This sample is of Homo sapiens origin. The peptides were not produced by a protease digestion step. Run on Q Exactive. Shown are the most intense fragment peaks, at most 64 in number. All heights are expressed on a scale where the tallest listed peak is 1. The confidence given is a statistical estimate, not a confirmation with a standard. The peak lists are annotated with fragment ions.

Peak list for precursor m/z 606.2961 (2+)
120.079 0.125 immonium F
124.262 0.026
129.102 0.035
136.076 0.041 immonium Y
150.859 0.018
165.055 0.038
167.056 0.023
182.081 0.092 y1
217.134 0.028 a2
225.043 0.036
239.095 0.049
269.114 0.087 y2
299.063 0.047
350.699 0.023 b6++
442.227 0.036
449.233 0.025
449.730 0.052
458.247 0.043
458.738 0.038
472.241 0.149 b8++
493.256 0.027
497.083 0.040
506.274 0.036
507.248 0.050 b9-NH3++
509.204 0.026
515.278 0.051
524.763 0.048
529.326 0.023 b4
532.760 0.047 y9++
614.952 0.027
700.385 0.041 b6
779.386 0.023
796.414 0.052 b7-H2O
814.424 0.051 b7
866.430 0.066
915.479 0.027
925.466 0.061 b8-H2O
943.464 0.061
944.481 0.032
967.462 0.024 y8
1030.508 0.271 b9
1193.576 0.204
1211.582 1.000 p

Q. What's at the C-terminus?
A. Y = tyrosine.

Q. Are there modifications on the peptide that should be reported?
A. Nope.

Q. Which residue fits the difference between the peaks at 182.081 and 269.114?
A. The spacing comes out at 87.033. That corresponds to serine (S), residue mass 87.032.

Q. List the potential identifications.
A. FPRKGNNESY
Est. probability: 99%

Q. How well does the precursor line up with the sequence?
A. Expected m/z 606.2938; deviation +3.8 ppm.

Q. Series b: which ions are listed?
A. b4, b6, b7, b8 and b9.